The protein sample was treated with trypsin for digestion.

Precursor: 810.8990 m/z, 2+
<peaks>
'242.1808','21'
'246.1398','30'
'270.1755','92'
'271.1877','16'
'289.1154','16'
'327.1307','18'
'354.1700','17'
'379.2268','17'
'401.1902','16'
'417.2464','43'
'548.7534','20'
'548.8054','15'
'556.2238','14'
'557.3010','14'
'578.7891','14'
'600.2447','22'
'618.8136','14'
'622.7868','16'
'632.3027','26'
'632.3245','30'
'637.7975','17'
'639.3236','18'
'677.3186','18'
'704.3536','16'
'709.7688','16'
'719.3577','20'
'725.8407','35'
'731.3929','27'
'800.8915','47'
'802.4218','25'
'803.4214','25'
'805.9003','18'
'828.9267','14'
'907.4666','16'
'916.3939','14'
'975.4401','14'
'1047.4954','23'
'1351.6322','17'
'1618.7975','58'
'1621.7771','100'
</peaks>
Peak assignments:
632.3245 y5
731.3929 y6 +V
802.4218 y7 +A
1351.6322 y12
725.8407 y13^2 +V
417.2464 b3 +[Carbamidomethyl]-IVF
704.3536 b6 +SAE
557.3010 b5-18
803.4214 y7 13C
Proposed sequence: [Carbamidomethyl]-IVFSAEDAVEWAAR (fairly high, 90%)
Modifications: carbamidomethylation on the N-terminus; Theoretical neutral mass: 1619.7944 Da; Cleavages seen: 7 of 13; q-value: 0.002; Measured neutral mass: 1619.783 Da